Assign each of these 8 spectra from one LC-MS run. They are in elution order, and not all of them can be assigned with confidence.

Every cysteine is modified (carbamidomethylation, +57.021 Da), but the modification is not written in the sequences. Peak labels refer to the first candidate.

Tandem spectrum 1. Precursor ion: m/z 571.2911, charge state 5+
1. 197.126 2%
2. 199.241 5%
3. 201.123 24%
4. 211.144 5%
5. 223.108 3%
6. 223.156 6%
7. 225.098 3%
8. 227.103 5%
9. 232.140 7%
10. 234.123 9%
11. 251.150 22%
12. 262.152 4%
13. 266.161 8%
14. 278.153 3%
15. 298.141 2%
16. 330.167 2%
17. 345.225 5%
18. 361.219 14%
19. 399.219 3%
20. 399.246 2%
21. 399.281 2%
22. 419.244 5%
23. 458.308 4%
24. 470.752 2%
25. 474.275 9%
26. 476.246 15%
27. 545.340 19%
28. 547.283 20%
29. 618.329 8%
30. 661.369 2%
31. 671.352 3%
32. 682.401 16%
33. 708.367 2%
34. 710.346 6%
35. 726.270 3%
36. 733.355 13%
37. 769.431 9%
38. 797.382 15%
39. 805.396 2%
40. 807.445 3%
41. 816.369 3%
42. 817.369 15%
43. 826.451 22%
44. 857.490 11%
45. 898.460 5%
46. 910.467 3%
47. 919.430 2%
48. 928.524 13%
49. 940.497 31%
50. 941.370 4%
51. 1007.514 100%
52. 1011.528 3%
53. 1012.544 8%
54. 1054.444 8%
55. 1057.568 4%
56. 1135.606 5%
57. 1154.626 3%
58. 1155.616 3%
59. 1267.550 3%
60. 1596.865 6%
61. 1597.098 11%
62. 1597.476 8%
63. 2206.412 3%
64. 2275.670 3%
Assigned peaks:
mz,ion
201.123,b2
361.219,y3
476.246,y4
547.283,y5
710.346,y6
797.382,y7
910.467,y8
1007.514,y9
1135.606,y10
Top hit: SILSQDEHETNINVHKPISYADSVR (prob. 0.90)
Modifications: none
Error: +3.2 ppm

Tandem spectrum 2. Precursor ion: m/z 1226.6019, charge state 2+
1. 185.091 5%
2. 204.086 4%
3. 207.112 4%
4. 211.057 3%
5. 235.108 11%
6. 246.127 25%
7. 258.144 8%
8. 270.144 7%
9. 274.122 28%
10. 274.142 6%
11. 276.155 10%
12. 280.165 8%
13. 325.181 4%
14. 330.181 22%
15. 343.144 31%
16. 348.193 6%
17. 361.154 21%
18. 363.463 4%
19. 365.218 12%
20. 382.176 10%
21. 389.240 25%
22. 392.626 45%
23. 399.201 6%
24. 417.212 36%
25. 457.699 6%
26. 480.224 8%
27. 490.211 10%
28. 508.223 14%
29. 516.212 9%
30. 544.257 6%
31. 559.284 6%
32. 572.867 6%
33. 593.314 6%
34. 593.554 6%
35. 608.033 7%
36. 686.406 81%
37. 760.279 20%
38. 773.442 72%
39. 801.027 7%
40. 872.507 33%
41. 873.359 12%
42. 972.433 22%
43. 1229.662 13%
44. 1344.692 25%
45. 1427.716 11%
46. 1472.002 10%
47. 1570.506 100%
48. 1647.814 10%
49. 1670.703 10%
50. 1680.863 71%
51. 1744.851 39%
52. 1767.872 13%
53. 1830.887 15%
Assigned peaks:
mz,ion
207.112,a2
235.108,b2
258.144,y2-H2O
276.155,y2
330.181,b3-H2O
343.144,internal SIC-H2O
348.193,b3
361.154,internal SIC
389.240,y3
480.224,a4
490.211,b4-H2O
508.223,b4
516.212,internal PGVM(ox)D
686.406,y6
773.442,y7
872.507,y8
1229.662,y11
1344.692,y12
1647.814,y15
1680.863,y16-CH4SO
1744.851,y16
Top hit: FSICISPGVM(ox)DEDIVSPSLLEK (prob. 0.99)
Modifications: oxidation on M10
Error: -0.8 ppm

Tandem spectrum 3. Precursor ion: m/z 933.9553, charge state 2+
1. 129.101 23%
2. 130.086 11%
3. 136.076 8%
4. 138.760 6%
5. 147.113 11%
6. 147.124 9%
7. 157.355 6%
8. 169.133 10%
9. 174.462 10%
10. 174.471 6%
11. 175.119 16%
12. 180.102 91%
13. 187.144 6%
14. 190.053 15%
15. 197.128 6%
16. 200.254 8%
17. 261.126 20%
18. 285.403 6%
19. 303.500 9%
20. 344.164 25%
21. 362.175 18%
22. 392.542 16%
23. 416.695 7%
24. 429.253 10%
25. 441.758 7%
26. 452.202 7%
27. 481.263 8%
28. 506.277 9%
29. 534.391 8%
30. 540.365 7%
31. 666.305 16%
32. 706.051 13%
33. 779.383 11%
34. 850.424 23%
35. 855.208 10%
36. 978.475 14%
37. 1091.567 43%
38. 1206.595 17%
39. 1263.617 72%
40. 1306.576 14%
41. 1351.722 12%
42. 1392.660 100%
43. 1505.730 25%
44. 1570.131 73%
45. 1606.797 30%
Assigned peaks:
mz,ion
175.119,y1
197.128,b2-CH4SO
261.126,b2
344.164,b3-H2O
362.175,b3
506.277,y4
666.305,y5
779.383,y6
850.424,y7
978.475,y8
1091.567,y9
1206.595,y10
1263.617,y11
1392.660,y12
1505.730,y13
1606.797,y14
Top hit: IM(ox)TIEGDLQAICSIMR (prob. 0.90)
Modifications: oxidation on M2
Error: -4.8 ppm

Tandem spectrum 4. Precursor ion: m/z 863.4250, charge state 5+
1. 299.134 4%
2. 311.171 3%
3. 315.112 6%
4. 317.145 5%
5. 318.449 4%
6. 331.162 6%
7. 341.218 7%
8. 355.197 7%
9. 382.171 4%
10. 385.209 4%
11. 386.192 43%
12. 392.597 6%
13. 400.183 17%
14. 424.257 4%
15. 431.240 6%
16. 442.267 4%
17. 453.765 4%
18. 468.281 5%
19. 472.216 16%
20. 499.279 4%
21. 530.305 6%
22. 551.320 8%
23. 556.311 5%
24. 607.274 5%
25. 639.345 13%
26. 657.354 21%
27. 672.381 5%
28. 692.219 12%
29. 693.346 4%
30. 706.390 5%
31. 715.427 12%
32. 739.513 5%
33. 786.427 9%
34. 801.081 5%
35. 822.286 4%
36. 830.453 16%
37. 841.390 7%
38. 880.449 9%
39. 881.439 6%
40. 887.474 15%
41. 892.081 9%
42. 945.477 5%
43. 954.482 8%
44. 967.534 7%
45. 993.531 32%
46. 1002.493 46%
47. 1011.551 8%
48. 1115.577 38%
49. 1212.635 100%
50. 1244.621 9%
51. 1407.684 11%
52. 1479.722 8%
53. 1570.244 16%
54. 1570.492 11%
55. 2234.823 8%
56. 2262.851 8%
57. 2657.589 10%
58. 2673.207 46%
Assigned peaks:
mz,ion
299.134,internal TNT-H2O
315.112,internal PCG
317.145,internal TNT
331.162,internal TQT
341.218,b3
355.197,internal PGSL
385.209,internal TSVP
424.257,b4-H2O
431.240,y3
442.267,b4
468.281,internal PGSLI
530.305,y4
556.311,b5
639.345,b6-H2O
657.354,b6
692.219,internal PCGMMD
715.427,y6
830.453,y7
880.449,b9-H2O
881.439,b9-NH3
945.477,y8
993.531,b10-H2O
1002.493,y9
1011.551,b10
1115.577,y10
1244.621,y11
1407.684,y12
2673.207,y23
Top hit: INLTNTPGSLITQTSVPCGMMDFLKDAYELGDDGKVHFK (prob. 0.90)
Modifications: only the fixed ones
Error: +0.7 ppm

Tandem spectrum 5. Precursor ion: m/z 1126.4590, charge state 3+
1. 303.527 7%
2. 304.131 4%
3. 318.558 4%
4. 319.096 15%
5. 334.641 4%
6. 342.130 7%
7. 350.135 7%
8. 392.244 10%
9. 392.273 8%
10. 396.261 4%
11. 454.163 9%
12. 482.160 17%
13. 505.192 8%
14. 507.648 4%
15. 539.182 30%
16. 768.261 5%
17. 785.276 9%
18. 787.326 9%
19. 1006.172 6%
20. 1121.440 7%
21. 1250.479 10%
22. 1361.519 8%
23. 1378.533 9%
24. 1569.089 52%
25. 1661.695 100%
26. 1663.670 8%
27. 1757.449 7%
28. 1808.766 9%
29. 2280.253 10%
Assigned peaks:
mz,ion
319.096,b2
342.130,internal PDE
350.135,internal EYG
454.163,a3
482.160,b3
505.192,internal YPDE
539.182,b4
785.276,b6-H2O
1121.440,y8
1250.479,y9
1361.519,y10-NH3
1378.533,y10
1661.695,y13
1808.766,y14
Top hit: (ac)-M(ox)EYGYTVYPDEYFPSVQEEEEEEWDR (prob. 0.90)
Modifications: acetylation on the N-terminus and oxidation on M1
Error: -0.1 ppm

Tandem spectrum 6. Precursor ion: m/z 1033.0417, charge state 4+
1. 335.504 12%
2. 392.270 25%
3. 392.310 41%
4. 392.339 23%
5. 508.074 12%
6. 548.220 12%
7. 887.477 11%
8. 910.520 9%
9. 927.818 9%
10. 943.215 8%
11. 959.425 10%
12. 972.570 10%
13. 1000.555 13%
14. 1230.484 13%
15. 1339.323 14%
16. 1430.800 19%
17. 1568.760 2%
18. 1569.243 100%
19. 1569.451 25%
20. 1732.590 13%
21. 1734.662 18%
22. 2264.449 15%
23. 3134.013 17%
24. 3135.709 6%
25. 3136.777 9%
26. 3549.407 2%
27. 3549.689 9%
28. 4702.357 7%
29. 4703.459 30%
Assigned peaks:
mz,ion
887.477,b7
972.570,a8
1000.555,b8
Top hit: RCELISKIPNFWLTTFINHPQLSDLLTSNDESVLK (prob. 0.60)

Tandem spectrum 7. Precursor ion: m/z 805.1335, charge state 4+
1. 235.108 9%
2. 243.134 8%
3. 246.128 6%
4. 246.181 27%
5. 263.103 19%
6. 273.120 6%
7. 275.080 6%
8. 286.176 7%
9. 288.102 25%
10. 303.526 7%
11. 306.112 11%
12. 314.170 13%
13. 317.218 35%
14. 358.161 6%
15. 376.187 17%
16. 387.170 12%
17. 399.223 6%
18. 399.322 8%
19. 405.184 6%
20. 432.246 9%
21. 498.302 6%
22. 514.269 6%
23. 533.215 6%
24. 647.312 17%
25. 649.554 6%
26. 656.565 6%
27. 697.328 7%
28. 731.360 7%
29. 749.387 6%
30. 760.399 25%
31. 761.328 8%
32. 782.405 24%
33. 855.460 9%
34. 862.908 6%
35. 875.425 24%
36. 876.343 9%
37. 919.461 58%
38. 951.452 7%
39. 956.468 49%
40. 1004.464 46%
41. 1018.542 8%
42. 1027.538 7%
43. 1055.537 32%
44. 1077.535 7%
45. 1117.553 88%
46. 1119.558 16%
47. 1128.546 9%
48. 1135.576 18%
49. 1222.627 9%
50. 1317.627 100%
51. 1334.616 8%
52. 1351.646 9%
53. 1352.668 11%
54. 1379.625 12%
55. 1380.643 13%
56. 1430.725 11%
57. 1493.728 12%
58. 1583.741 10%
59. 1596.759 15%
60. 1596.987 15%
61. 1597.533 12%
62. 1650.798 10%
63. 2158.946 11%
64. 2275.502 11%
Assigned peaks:
mz,ion
246.181,y2
286.176,a3
314.170,b3
317.218,y3
358.161,internal IED
376.187,internal EVF
399.223,internal IDAV
432.246,y4
498.302,internal IREV
749.387,y7
956.468,b8
1027.538,a9
1055.537,b9
1077.535,y10
1317.627,b11
1430.725,b12
Top hit: AEIEDIREVFDLFDFWDGRDGM(ox)IDAVK (prob. 0.90)
Modifications: oxidation on M22
Error: -0.8 ppm

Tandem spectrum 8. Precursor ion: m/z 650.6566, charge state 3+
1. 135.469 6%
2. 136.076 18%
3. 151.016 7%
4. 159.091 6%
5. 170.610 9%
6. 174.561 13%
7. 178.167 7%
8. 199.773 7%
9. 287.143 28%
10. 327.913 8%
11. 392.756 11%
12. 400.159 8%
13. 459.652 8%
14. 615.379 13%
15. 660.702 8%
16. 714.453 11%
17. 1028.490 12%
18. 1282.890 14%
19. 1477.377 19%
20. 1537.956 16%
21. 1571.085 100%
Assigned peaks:
mz,ion
287.143,b2
615.379,y5
714.453,y6
Top hit: (ac)-MLATEM(ox)DLDSAVQQVLK (prob. 0.60)

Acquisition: The origin of the sample is Schistosoma mansoni. Recorded for this sample: material: esophageal fragment; time: adult, 45 days after mouse infection. Proteins were proteolysed with trypsin.